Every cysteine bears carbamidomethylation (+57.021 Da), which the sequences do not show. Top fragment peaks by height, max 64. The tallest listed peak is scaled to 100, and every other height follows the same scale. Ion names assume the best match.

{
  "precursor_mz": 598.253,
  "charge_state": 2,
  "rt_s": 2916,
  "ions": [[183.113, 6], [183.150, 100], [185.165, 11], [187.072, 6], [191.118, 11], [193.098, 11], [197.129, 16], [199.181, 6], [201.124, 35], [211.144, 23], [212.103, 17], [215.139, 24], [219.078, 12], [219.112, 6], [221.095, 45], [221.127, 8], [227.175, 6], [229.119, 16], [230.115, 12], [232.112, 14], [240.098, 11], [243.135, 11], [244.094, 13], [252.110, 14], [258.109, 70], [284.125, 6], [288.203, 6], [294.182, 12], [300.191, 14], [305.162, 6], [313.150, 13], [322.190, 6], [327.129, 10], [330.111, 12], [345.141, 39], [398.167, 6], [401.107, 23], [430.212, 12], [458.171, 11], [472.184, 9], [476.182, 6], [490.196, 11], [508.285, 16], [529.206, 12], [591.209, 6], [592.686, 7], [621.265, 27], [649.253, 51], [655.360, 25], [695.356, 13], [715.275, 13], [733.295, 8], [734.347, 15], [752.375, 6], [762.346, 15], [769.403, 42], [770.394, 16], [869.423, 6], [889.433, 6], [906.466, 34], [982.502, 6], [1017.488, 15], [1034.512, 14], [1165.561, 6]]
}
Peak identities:
mz,ion
221.095,y_2
258.109,b_3
490.196,b_5
733.295,b_8
240.098,b_3-H2O
472.184,b_5-H2O
529.206,b_6-H2O
715.275,b_8-H2O
230.115,a_3
Putative peptide: AADMTGADIEAM
Estimated probability: 75%
Neutral mass: 1194.491 Da

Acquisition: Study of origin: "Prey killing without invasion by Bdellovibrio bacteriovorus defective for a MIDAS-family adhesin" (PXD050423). The digest was prepared with trypsin. Acquired on Q Exactive with HCD.